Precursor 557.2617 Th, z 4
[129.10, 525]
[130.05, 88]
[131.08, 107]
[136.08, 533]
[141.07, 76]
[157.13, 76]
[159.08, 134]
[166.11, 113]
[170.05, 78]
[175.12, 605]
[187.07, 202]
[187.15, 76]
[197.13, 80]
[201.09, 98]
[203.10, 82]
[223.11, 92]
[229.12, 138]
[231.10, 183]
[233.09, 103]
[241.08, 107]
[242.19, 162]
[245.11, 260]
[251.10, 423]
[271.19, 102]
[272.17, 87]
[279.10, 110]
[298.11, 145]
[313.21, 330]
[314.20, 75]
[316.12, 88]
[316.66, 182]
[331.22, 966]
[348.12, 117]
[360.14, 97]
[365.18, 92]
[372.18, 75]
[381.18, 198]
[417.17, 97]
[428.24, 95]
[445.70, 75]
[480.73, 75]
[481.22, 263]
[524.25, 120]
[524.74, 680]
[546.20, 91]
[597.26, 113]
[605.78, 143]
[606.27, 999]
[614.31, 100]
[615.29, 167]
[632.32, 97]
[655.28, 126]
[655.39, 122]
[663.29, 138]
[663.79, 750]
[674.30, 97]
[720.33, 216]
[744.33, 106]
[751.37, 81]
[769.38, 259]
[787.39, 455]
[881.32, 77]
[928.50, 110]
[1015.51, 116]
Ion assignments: 606.27 -> y_10(2+), 331.22 -> y_2, 663.79 -> y_11(2+), 524.74 -> y_9(2+), 175.12 -> y_1, 136.08 -> Y immonium, 787.39 -> b_7, 251.10 -> int(YS), 313.21 -> y_2-18, 481.22 -> y_8(2+), 769.38 -> b_7-18, 720.33 -> y_12(2+), 187.07 -> int(EG), 381.18 -> y_6(2+), 231.10 -> int(TE), 316.66 -> y_5(2+), 615.29 -> y_5-17, 242.19 -> b_2, 298.11 -> int(EEG-18), 229.12 -> int(ID), 159.08 -> int(SA), 655.28 -> y_11-17(2+), 1015.51 -> b_9, 166.11 -> y_2(2+), 597.26 -> y_10-18(2+), 279.10 -> int(DY), 131.08 -> int(SA-28), 744.33 -> y_6-17, 233.09 -> int(YS-18), 201.09 -> int(AE), 632.32 -> y_5, 417.17 -> int(TEEG), 360.14 -> int(TEE), 223.11 -> int(YS-28), 316.12 -> int(EEG), 203.10 -> int(TE-28), 141.07 -> int(SA-18), 314.20 -> y_2-17, 372.18 -> y_6-18(2+), 445.70 -> y_7(2+)
First choice: LKTEEGEIDYSAEEGEN[Deamidated]RR [secure]
Molecular formula: C91H144N26O39
Precursor error: +4.2 ppm
Share of listed intensity explained: 77%
Cleavages seen: 11 of 18
Protein match: Heterogeneous nuclear ribonucleoprotein L-like (HNRNPLL, Q8WVV9)
Species: Homo sapiens
Precursor neutral mass: 2225.018 Da
Order not fixed by the main ion series: L1-K2, T3-E7, G15-N17

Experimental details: Source species: Homo sapiens. Enzyme: trypsin. These are HCD spectra.